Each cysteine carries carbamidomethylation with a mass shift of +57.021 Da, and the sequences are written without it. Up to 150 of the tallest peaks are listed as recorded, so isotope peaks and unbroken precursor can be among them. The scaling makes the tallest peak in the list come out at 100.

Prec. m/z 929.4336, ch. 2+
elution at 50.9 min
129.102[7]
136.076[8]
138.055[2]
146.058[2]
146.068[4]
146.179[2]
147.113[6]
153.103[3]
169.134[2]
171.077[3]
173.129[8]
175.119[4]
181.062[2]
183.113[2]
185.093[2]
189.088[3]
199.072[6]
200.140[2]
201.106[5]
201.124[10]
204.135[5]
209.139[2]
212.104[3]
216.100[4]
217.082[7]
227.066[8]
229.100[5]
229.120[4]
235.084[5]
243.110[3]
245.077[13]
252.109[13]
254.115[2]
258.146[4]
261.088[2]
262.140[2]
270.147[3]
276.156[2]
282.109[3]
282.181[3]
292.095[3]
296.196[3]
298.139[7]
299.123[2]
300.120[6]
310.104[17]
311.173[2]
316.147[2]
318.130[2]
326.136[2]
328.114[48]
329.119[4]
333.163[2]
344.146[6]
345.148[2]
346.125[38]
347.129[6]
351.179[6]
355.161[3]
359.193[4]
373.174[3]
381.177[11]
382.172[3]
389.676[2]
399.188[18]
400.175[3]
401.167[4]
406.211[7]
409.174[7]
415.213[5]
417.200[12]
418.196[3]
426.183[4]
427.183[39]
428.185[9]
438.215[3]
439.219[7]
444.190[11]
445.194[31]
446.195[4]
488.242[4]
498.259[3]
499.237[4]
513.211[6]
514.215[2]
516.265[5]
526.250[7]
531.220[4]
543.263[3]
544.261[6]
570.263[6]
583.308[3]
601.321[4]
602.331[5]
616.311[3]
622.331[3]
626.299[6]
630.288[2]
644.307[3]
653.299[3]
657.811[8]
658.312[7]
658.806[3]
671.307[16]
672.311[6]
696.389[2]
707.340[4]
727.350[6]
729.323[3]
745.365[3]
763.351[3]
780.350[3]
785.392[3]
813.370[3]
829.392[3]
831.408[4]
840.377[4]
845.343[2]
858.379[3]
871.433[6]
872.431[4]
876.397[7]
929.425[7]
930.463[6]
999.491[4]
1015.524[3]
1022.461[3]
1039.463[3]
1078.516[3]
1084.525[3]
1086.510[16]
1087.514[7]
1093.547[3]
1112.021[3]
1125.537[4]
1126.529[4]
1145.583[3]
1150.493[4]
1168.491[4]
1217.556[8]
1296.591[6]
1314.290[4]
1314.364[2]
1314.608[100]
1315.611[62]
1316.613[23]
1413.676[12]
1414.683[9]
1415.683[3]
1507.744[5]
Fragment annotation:
147.113: y(1)
276.156: y(2)
439.219: y(3)
570.263: y(4)
671.307: y(5)
999.491: y(8)
1086.510: y(9)
1217.556: y(10)
1314.608: y(11)
657.811: y(11) 2+
1413.676: y(12)
707.340: y(12) 2+
245.077: b(2)
346.125: b(3)
445.194: b(4)
544.261: b(5)
129.102: y(1)-H2O
258.146: y(2)-H2O
653.299: y(5)-H2O
1296.591: y(11)-H2O
227.066: b(2)-H2O
328.114: b(3)-H2O
427.183: b(4)-H2O
526.250: b(5)-H2O
217.082: a(2)
318.130: a(3)
417.200: a(4)
516.265: a(5)
173.129: internal TV-CO
183.113: internal TV-H2O
201.106: internal PM-CO
201.124: internal TV
216.100: internal SQ
229.100: internal PM
296.196: internal VVP
444.190: internal PMSQ
531.220: internal PMSQS
644.307: internal PMSQSI
136.076: immonium Y
329.119: b(3)-H2O 13C
347.129: b(3) 13C
428.185: b(4)-H2O 13C
446.195: b(4) 13C
658.312: y(11) 2+ 13C
672.311: y(5) 13C
1087.514: y(9) 13C
1315.611: y(11) 13C
1316.613: y(11) 13C2
1414.683: y(12) 13C
1415.683: y(12) 13C2
What it could be:
- EDTVVPMSQSITMYEK	confident, 99%
Mods: none | Elemental formula: C79H128N18O29S2 | Precursor mass error: -0.5 ppm | Intensity explained: 61% | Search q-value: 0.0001 | Precursor neutral mass: 1856.853 Da | Order not fixed by the main ion series: E1-D2, Q9-I11

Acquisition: The protease used was trypsin. Which fragmentation method? HCD.